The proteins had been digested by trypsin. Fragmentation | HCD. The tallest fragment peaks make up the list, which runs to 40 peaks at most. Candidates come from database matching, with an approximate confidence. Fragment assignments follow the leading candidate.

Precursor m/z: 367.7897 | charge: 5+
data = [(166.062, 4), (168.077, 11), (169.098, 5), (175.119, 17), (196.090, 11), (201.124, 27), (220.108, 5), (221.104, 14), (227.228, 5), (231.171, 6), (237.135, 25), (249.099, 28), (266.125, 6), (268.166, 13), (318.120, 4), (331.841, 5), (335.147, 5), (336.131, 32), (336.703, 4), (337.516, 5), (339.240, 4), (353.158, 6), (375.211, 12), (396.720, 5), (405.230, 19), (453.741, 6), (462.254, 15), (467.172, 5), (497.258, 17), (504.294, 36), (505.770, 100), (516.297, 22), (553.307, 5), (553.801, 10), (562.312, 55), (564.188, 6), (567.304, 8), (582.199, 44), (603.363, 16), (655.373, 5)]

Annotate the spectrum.
168.08 b3-H2O^2, 175.12 y1, 201.12 internal-LS, 249.10 b2-NH3, 266.13 b2, 335.15 b3-H2O, 336.13 b3-NH3, 336.70 y5^2, 337.52 y8^3, 353.16 b3, 375.21 y9^3, 396.72 y6-NH3^2, 405.23 y6^2, 453.74 y7-NH3^2, 462.25 y7^2, 467.17 b4-NH3, 497.26 y8-NH3^2, 505.77 y8^2, 516.30 y4, 553.31 y9-H2O^2, 553.80 y9-NH3^2, 562.31 y9^2, 582.20 b5-NH3, 655.37 y5-NH3

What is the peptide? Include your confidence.
QHSMDILSNHRPLMR, 99%

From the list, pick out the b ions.
b2 and b3.

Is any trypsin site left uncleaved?
The peptide contains none.

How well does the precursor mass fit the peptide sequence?
theoretical_mz=367.7891; error=+1.7 ppm.

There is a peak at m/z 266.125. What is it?
mz=266.125; ion=b2; description=the first 2 residues (QH), charge 1+